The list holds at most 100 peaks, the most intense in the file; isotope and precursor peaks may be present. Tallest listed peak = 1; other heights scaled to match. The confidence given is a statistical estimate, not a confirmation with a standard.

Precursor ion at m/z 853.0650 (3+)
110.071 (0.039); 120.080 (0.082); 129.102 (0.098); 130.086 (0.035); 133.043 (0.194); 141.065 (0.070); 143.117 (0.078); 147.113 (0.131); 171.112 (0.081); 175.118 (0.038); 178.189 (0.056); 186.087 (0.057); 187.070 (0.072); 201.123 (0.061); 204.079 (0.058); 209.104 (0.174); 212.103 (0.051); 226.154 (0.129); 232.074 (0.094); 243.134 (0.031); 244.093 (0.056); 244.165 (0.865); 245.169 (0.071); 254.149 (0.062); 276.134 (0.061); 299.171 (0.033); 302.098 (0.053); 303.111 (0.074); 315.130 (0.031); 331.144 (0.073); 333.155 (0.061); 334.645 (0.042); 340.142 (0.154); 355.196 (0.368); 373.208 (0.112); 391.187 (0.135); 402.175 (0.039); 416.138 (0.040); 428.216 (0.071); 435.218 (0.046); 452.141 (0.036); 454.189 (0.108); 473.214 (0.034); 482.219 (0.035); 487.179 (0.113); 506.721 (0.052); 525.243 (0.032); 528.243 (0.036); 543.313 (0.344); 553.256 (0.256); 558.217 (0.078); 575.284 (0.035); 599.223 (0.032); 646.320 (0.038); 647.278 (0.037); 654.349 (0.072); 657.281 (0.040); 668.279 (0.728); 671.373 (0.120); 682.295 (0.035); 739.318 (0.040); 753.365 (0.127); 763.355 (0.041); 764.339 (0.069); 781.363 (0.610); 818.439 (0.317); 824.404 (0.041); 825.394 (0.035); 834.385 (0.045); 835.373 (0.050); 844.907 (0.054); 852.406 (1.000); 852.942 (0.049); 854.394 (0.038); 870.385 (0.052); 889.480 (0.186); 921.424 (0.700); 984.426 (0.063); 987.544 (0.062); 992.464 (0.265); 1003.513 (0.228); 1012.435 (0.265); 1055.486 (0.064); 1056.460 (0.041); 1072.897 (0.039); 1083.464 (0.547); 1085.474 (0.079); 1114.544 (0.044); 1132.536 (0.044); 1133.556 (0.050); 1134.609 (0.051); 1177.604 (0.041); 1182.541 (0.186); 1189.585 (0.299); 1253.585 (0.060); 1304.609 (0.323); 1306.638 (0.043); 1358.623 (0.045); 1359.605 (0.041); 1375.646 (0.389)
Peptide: AHMNVDIAC[Carbamidomethyl]AVADGENAFQGLEPK (99%)
Calculated monoisotopic mass: 2556.1737 Da | Neutral mass: 2556.173 Da
Peak assignments:
m/z 147.113: y1
m/z 244.165: y2
m/z 373.208: y3
m/z 543.313: y5
m/z 671.373: y6
m/z 818.439: y7
m/z 889.480: y8
m/z 1003.513: y9
m/z 1189.585: y11
m/z 1304.609: y12
m/z 1375.646: y13
m/z 209.104: b2
m/z 340.142: b3
m/z 454.189: b4
m/z 553.256: b5
m/z 668.279: b6
m/z 334.645: b6++
m/z 781.363: b7
m/z 391.187: b7++
m/z 1012.435: b9
m/z 506.721: b9++
m/z 1083.464: b10
m/z 1182.541: b11
m/z 1253.585: b12
m/z 870.385: b17++
m/z 129.102: y1-H2O
m/z 130.086: y1-NH3
m/z 226.154: y2-H2O
m/z 355.196: y3-H2O
m/z 654.349: y6-NH3
m/z 1114.544: y10-H2O
m/z 1358.623: y13-NH3
m/z 763.355: b7-H2O
m/z 764.339: b7-NH3
m/z 834.385: b8-H2O
m/z 835.373: b8-NH3
m/z 143.117: internal-AV-CO
m/z 171.112: internal-AV
m/z 186.087: internal-NA
m/z 187.070: internal-AD
m/z 204.079: internal-AC[Carbamidomethyl]-CO
m/z 232.074: internal-AC[Carbamidomethyl]
m/z 243.134: internal-LE
m/z 244.093: internal-EN
m/z 276.134: internal-FQ
m/z 299.171: internal-QGL
m/z 302.098: internal-DGE
m/z 303.111: internal-AC[Carbamidomethyl]A
m/z 315.130: internal-ENA
m/z 331.144: internal-C[Carbamidomethyl]AV
m/z 333.155: internal-NAF
m/z 416.138: internal-DGEN
m/z 428.216: internal-QGLE
m/z 482.219: internal-HMNV
m/z 110.071: imm(H)
m/z 120.080: imm(F)
m/z 133.043: imm(C(cam))
m/z 245.169: y2 isotope

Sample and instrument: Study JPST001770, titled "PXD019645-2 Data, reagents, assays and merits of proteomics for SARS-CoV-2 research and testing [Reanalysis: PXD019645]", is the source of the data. Proteins were proteolysed with trypsin. MS instrument: Orbitrap Fusion Lumos.